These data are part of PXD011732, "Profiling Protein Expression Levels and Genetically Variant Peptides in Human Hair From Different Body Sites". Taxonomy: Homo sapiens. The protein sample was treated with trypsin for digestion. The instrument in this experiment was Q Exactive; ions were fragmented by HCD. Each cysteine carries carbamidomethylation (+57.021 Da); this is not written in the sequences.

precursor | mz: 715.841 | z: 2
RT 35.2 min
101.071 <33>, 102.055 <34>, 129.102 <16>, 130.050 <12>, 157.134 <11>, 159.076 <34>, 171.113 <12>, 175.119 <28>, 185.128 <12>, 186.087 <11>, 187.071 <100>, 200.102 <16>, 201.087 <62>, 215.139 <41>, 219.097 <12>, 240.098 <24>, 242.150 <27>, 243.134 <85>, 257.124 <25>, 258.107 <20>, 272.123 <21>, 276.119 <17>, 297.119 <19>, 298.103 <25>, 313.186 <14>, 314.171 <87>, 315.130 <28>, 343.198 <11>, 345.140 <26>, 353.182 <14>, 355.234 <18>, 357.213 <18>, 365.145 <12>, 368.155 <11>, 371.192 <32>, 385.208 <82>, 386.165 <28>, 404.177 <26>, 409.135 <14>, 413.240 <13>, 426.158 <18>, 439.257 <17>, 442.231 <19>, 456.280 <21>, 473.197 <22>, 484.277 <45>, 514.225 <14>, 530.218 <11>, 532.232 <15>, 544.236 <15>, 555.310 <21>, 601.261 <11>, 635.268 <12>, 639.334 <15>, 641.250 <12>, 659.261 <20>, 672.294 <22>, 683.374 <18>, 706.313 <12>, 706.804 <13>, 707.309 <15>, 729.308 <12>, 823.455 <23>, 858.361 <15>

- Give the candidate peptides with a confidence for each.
  LEAAVAQSEQQGEA
Assignment confidence: 99%

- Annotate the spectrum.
  b3 (314.171), b2 (243.134), b4 (385.208), y2-H2O (201.087), b5 (484.277), a2 (215.139), imm E (102.055), imm Q (101.071), internal-EAAV (371.192), internal-QGE (315.130), y4-H2O (386.165), internal-AAV (242.150), y4 (404.177), internal-QSE (345.140), internal-QSEQ (473.197), b6 (555.310), internal-EAA (272.123), a5 (456.280), y3-H2O (258.107), internal-QGE-H2O (297.119), b7 (683.374), a4 (357.213), y3 (276.119), y5 (532.232), y8-H2O (858.361), internal-AAVA (313.186), y5-H2O (514.225), y2 (219.097)

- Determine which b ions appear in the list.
  b2, b3, b4, b5, b6 and b7.